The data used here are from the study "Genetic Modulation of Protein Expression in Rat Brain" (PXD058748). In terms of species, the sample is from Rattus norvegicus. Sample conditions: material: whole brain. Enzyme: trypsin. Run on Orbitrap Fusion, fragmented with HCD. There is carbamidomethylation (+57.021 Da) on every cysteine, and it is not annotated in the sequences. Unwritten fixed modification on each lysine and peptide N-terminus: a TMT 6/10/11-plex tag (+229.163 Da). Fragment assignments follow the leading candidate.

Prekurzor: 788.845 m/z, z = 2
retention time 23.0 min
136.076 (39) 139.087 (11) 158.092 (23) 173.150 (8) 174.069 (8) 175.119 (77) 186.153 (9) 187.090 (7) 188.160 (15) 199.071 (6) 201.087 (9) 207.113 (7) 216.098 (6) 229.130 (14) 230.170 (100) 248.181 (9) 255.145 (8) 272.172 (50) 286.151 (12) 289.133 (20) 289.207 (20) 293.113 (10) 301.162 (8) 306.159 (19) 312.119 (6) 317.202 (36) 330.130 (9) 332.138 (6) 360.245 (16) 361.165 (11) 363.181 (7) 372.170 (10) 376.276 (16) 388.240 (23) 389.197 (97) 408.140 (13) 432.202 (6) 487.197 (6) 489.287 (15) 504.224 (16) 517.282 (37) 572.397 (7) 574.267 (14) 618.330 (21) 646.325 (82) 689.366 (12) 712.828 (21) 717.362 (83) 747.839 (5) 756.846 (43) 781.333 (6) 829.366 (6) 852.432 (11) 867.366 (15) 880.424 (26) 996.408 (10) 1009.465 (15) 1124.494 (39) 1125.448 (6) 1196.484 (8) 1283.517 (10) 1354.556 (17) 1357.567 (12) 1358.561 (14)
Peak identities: 230.170 intact tag | 389.197 y3-CH4SO | 717.362 b5 | 646.325 b4 | 175.119 y1 | 756.846 precursor-CH4SO++ | 136.076 imm. Y | 1124.494 b8 | 517.282 b3 | 317.202 b1 | 880.424 b6 | 158.092 y1-NH3 | 388.240 b2 | 618.330 a4 | 289.207 a1 | 289.133 y2-NH3 | 306.159 y2 | 360.245 a2 | 504.224 y4-CH4SO | 1009.465 b7 | 489.287 a3 | 867.366 y7-CH4SO | 408.140 YED internal | 689.366 a5 | 852.432 a6 | 996.408 y8-CH4SO | 293.113 YE internal | 330.130 AEE internal | 201.087 AE internal | 1196.484 y10-CH4SO | 1125.448 y9-CH4SO | 312.119 AEE-H2O internal
Peptide matches:
  SAEEAYEDM(+15.99)MR [98%]
Molecular formula: C61[13C]4H102N15[15N]O25S2; Theoretical neutral mass: 1575.6748 Da; Matched intensity: 73%; From protein: Protein bassoon (Bsn, O88778); Protein's organism: Rattus norvegicus; Order not shown by the fragments: none